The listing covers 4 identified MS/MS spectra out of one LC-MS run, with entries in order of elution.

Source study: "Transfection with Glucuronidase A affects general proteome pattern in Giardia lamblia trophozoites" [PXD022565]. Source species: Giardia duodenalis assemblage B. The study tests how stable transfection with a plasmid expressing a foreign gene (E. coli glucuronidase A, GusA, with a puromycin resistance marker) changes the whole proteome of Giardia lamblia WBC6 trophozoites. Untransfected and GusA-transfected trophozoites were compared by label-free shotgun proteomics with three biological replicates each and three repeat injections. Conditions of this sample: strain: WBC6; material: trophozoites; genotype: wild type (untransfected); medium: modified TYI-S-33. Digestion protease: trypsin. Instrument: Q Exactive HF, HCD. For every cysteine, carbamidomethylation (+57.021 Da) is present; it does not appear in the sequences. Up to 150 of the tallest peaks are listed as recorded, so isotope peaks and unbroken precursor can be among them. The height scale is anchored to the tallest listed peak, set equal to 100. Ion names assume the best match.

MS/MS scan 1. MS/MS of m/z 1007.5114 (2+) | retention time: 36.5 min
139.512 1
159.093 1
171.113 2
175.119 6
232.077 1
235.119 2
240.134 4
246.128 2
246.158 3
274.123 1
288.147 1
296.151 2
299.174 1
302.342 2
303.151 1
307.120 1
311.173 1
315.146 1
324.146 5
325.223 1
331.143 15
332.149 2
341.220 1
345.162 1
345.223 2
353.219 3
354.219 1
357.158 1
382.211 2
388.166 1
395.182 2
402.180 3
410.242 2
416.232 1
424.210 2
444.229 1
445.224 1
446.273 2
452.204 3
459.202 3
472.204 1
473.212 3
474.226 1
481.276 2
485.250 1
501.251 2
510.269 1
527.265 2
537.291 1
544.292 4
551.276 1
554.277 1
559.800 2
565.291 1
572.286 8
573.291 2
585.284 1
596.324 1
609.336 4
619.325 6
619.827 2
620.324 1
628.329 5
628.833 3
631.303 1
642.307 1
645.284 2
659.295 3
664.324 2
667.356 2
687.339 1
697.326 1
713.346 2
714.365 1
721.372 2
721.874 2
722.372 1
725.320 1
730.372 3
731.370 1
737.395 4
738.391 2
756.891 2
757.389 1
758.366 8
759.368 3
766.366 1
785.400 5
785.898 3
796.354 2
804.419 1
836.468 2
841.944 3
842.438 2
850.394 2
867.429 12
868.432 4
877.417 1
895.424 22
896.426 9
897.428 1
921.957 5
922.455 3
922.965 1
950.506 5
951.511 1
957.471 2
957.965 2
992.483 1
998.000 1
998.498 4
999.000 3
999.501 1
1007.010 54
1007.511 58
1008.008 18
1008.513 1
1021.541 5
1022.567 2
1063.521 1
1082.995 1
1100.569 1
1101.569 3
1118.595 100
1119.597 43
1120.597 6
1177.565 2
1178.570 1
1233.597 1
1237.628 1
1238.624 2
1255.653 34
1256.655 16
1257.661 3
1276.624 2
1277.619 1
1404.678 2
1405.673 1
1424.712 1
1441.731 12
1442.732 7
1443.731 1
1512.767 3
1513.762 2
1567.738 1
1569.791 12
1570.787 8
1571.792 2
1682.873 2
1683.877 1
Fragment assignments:
159.09	immonium W
171.11	b2
175.12	y1
232.08	AC internal
235.12	HP internal
246.13	CI-CO internal
246.16	y2
274.12	CI internal
296.15	WH-CO internal
303.15	a3
315.15	GAW internal
324.15	WH internal
331.14	b3
332.15	b3 iso1
345.16	ACI internal
345.22	y3
382.21	PANV internal
395.18	AWH internal
402.18	ACIG internal
416.23	a4
444.23	b4
446.27	y4
452.20	GAWH internal
501.25	b5
510.27	PANVQ internal
544.29	a6
554.28	b6-H2O
559.80	y10 2+
572.29	b6
573.29	b6 iso1
609.34	y5
619.33	y11-H2O 2+
619.83	y11-H2O 2+ iso1
620.32	y11-H2O 2+ iso2
628.33	y11 2+
628.83	y11 2+ iso1
721.37	y12 2+
721.87	y12 2+ iso1
722.37	y12 2+ iso2
730.37	a7
731.37	a7 iso1
737.40	y6
756.89	y13 2+
757.39	y13 2+ iso1
758.37	b7
759.37	b7 iso1
785.40	y14 2+
785.90	y14 2+ iso1
836.47	y7
841.94	y15 2+
842.44	y15 2+ iso1
867.43	a8
868.43	a8 iso1
877.42	b8-H2O
895.42	b8
896.43	b8 iso1
897.43	b8 iso2
921.96	y16 2+
922.46	y16 2+ iso1
922.97	y16 2+ iso2
950.51	y8
951.51	y8 iso1
957.47	y17 2+
957.97	y17 2+ iso1
992.48	b9
998.00	p-H2O 2+
998.50	p-NH3 2+
999.00	p-NH3 2+ iso1
999.50	p-NH3 2+ iso2
1007.01	p 2+
1007.51	p 2+ iso1
1008.01	p 2+ iso2
1008.51	p 2+ iso3
1021.54	y9
1063.52	b10
1101.57	y10-NH3
1118.60	y10
1119.60	y10 iso1
1120.60	y10 iso2
1177.57	b11
1178.57	b11 iso1
1238.62	y11-NH3
1255.65	y11
1256.66	y11 iso1
1257.66	y11 iso2
1276.62	b12
1277.62	b12 iso1
1404.68	b13
1405.67	b13 iso1
1424.71	y12-NH3
1441.73	y12
1442.73	y12 iso1
1443.73	y12 iso2
1512.77	y13
1513.76	y13 iso1
1567.74	b14
1569.79	y14
1570.79	y14 iso1
1571.79	y14 iso2
1682.87	y15
1683.88	y15 iso1
Best hit: VACIGAWHPANVQYTVAR at M+1 (firm)
Precursor neutral mass: 2013.008 Da (M+1 peak); Order taken from the database: none

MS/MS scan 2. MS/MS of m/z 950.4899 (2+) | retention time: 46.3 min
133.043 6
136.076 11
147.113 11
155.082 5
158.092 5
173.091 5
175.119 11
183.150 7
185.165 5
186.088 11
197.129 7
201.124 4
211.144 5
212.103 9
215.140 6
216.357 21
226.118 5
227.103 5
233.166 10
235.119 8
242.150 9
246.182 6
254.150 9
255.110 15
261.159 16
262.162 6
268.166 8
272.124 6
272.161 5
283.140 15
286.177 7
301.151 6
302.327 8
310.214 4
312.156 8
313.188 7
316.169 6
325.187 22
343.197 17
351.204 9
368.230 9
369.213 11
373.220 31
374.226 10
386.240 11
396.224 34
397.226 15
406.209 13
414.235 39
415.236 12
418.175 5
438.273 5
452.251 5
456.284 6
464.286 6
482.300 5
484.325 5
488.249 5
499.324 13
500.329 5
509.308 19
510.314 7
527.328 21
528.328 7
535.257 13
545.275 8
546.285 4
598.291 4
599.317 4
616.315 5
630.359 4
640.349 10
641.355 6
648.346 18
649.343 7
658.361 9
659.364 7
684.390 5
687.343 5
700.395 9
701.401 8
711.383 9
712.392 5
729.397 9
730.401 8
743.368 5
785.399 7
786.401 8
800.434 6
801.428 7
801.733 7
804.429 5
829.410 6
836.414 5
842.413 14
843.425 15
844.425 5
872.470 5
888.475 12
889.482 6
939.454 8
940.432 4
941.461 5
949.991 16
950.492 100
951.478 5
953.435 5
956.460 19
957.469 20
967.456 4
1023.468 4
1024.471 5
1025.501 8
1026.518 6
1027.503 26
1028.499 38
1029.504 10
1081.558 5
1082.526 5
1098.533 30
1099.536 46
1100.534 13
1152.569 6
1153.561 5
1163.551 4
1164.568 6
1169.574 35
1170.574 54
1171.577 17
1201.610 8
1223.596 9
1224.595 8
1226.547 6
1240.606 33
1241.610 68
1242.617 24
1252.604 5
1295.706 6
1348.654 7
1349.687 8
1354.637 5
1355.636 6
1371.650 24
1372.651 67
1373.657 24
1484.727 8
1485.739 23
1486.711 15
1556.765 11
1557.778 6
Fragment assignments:
133.04	immonium C(cam)
147.11	y1
242.15	b3
246.18	y2
254.15	GLT-H2O internal
268.17	LTA-H2O internal
272.16	GLT internal
286.18	LTA internal
316.17	ALM internal
325.19	b4-H2O
343.20	b4
386.24	a5
396.22	b5-H2O
397.23	b5-H2O iso1
406.21	y3
414.24	b5
415.24	b5 iso1
509.31	b6-H2O
510.31	b6-H2O iso1
535.26	y4
640.35	b7-H2O
641.36	b7-H2O iso1
648.35	y5
649.34	y5 iso1
658.36	b7
659.36	b7 iso1
701.40	a8
711.38	b8-H2O
712.39	b8-H2O iso1
729.40	b8
730.40	b8 iso1
785.40	y6
786.40	y6 iso1
800.43	b9
842.41	y7
956.46	y8
957.47	y8 iso1
1027.50	y9
1028.50	y9 iso1
1029.50	y9 iso2
1098.53	y10
1099.54	y10 iso1
1100.53	y10 iso2
1169.57	y11
1170.57	y11 iso1
1171.58	y11 iso2
1223.60	y12-NH3
1224.60	y12-NH3 iso1
1240.61	y12
1241.61	y12 iso1
1242.62	y12 iso2
1354.64	y13-NH3
1355.64	y13-NH3 iso1
1371.65	y13
1372.65	y13 iso1
1373.66	y13 iso2
1484.73	y14
1485.74	y14 iso1
Best hit: AGLTALMAAAANGHLECVK at M+2 (firm)
Precursor neutral mass: 1898.965 Da (M+2 peak); Order taken from the database: A1-L3

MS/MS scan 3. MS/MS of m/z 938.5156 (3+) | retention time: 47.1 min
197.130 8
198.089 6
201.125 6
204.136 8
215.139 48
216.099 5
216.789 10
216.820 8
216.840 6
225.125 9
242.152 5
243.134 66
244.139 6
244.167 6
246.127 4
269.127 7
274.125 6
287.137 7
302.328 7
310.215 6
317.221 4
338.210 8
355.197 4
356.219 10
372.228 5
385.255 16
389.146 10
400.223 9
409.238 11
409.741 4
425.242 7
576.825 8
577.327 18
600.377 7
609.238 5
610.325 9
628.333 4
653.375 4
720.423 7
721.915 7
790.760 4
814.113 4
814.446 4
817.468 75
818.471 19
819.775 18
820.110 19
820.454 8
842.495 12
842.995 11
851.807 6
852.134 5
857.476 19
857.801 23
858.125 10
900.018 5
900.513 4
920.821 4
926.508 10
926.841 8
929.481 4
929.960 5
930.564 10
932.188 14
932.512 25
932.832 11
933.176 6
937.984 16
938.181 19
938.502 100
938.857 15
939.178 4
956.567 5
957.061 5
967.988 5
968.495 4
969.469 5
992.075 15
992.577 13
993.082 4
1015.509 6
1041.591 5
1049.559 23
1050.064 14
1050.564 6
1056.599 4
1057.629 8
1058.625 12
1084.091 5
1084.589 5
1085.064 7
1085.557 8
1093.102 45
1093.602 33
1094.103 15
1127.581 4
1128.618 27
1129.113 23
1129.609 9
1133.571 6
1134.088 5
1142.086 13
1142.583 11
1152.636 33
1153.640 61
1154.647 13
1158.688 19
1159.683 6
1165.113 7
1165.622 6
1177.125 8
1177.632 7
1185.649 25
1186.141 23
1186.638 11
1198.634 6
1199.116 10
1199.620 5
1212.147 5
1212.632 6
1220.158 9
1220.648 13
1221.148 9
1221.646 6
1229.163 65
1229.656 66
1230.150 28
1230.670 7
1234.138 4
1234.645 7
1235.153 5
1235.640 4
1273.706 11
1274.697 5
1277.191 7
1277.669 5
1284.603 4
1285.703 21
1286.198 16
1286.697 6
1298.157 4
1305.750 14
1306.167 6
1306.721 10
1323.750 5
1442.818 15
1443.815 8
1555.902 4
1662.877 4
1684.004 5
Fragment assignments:
201.13	IS internal
204.14	y2
215.14	a2
225.13	b2-H2O
243.13	b2
244.14	b2 iso1
317.22	y3
338.21	b3-H2O
356.22	b3
425.24	b4-H2O
600.38	y6
610.33	b6-H2O
628.33	b6
653.38	y12 2+
721.92	y13 2+
819.78	y23 3+
820.11	y23 3+ iso1
842.50	y15 2+
843.00	y15 2+ iso1
857.48	y24 3+
900.02	y16 2+
900.51	y16 2+ iso1
932.19	p-H2O 3+
932.51	p-NH3 3+
938.18	p 3+
956.57	y17 2+
957.06	y17 2+ iso1
992.08	y18 2+
992.58	y18 2+ iso1
993.08	y18 2+ iso2
1057.63	y10
1058.63	y10 iso1
1084.09	y20-H2O 2+
1084.59	y20-H2O 2+ iso1
1093.10	y20 2+
1093.60	y20 2+ iso1
1094.10	y20 2+ iso2
1128.62	y21 2+
1129.11	y21 2+ iso1
1129.61	y21 2+ iso2
1158.69	y11
1159.68	y11 iso1
1177.13	y22-NH3 2+
1177.63	y22-NH3 2+ iso1
1185.65	y22 2+
1186.14	y22 2+ iso1
1186.64	y22 2+ iso2
1199.12	b22 2+
1199.62	b22 2+ iso1
1220.16	y23-H2O 2+
1229.16	y23 2+
1229.66	y23 2+ iso1
1230.15	y23 2+ iso2
1277.19	y24-NH3 2+
1285.70	y24 2+
1286.20	y24 2+ iso1
1286.70	y24 2+ iso2
1305.75	y12
1442.82	y13
1443.82	y13 iso1
1555.90	y14
1684.00	y15
Best hit: ELISNASDALDKLHFTSLTRPSVLGK at M+1 (firm)
Precursor neutral mass: 2812.525 Da (M+1 peak); Order taken from the database: E1-L2, S7-D8, S17-R20, P21-S22, G25-K26

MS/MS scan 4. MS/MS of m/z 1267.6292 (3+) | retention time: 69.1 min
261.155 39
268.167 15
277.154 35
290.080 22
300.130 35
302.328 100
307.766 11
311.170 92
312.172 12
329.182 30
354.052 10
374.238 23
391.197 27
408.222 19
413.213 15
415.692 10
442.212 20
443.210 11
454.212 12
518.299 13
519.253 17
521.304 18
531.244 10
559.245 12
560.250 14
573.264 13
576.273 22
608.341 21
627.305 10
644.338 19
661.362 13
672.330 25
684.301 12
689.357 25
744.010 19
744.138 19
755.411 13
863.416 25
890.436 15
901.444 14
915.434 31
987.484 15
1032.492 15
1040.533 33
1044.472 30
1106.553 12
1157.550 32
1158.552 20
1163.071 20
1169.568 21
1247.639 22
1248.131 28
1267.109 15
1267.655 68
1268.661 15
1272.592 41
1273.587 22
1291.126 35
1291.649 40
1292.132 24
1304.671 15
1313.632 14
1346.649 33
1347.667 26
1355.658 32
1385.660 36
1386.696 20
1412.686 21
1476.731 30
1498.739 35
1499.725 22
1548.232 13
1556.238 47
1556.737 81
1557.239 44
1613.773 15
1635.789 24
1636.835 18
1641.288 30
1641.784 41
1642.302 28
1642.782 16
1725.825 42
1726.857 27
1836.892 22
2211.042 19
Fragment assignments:
261.16	y2
277.15	b2
290.08	CE internal
300.13	NQG internal
311.17	LQS-H2O internal
312.17	LQS-H2O internal iso1
329.18	LQS internal
374.24	y3
391.20	b3
413.21	LNQG internal
519.25	b4
521.30	y4
559.25	b5-NH3
560.25	b5-NH3 iso1
576.27	b5
608.34	y5
661.36	a6
672.33	b6-NH3
689.36	b6
755.41	y6
915.43	y7
1032.49	y17 2+
1044.47	y8
1157.55	y9
1158.55	y9 iso1
1247.64	y21 2+
1248.13	y21 2+ iso1
1272.59	y10
1273.59	y10 iso1
1291.13	y22 2+
1313.63	b23-NH3 2+
1346.65	y23-NH3 2+
1385.66	y11
1476.73	b13
1498.74	y12
1556.24	y26 2+
1556.74	y26 2+ iso1
1557.24	y26 2+ iso2
1635.79	y13
1641.29	y28 2+
1641.78	y28 2+ iso1
2211.04	y18
Best hit: YLNQGICELQSGLLFIDEAHLLDLECFSFLNK at M+1 (good)
Precursor neutral mass: 3799.866 Da (M+1 peak); Order taken from the database: Y1-L2, C7-Q10, G12-L13, I16-A19, N31-K32